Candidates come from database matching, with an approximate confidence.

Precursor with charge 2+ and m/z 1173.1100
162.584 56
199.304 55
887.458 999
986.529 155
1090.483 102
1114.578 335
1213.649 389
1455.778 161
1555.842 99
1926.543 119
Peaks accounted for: {"887.458": "y9+", "986.529": "y10+", "1114.578": "y11+", "1213.649": "y12+", "1455.778": "y14+", "1555.842": "b14+"}
Suggested sequence: GLFPDNFVELVQVPLGTESGAR
Reliability: very likely
Lower-ranked matches: none
Monoisotopic mass: 2344.2063 Da
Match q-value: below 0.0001
Protein: SH3 domain-containing protein (cdap-2, Q6A573)
Location: 240-261
Taxon: Caenorhabditis elegans
Observed mass: 2344.205 Da
Order not fixed by the main ion series: G1-V8, E9-L10, L15-R22

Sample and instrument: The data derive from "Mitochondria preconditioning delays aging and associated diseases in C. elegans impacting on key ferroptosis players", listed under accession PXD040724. Material from Caenorhabditis elegans was analysed. Experimental condition: material: whole worms; extract: tryptic digest of worm lysate. The proteins underwent trypsin digestion. Tandem mass spectra were obtained on Q Exactive.